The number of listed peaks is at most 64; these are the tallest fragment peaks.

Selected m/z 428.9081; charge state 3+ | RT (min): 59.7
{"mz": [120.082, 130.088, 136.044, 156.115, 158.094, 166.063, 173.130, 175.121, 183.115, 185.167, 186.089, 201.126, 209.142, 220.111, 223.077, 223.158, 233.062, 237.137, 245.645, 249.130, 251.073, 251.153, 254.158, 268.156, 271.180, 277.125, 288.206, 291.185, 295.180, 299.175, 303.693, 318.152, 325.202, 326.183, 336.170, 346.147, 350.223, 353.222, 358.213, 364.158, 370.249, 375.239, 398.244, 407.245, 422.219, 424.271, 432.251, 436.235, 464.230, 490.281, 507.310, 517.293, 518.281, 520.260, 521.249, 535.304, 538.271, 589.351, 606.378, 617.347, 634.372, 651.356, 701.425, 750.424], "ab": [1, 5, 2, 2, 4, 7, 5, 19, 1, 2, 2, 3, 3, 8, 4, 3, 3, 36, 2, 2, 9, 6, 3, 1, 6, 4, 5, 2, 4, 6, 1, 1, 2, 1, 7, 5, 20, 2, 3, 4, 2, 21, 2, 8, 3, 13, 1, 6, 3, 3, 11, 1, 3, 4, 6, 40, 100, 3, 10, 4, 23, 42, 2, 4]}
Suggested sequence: VHIGQVIM(diox)SIR
Estimated confidence: good, 90%
Elemental formula: C55H97N17O16S
Matched intensity: 84%
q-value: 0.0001
Precursor neutral mass: 1283.702 Da
Stretches of unproven order: V1-H2
Interpreted peaks: 538.271 [y4], 651.356 [y5], 535.304 [b5], 237.137 [b2], 634.372 [b6], 375.239 [y3], 350.223 [b3], 175.121 [y1], 507.310 [a5], 606.378 [a6], 251.073 [internal M(diox)S], 407.245 [b4], 271.180 [y2-NH3], 251.153 [internal HI], 436.235 [internal HIGQ], 299.175 [internal IGQ], 521.249 [y4-NH3], 346.147 [internal IM(diox)S-H2O], 173.130 [internal SI-CO], 288.206 [y2], 617.347 [b6-NH3], 223.077 [internal M(diox)S-CO], 277.125 [internal IM(diox)], 158.094 [y1-NH3], 750.424 [y6], 520.260 [y4-H2O], 364.158 [internal IM(diox)S], 223.158 [internal HI-CO], 233.062 [internal M(diox)S-H2O], 209.142 [a2], 358.213 [y3-NH3], 518.281 [b5-NH3], 201.126 [internal SI], 398.244 [internal IGQV], 186.089 [internal GQ], 249.130 [internal IM(diox)-CO], 183.115 [internal SI-H2O], 517.293 [b5-H2O], 326.183 [y5++], 268.156 [b5++]

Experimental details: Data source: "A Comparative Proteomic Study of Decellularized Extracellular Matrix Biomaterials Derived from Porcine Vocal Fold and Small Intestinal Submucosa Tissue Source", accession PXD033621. This one is from Sus scrofa. The study compares the proteomes of decellularized extracellular matrix (dECM) biomaterials from two porcine tissue sources. Native vocal fold tissue, vocal fold dECM, and a commercial small intestinal submucosa dECM were each analysed in six runs. Sample details: material: small intestinal submucosa; treatment: decellularized (commercial). Enzyme: trypsin. Spectra were acquired on Orbitrap Fusion.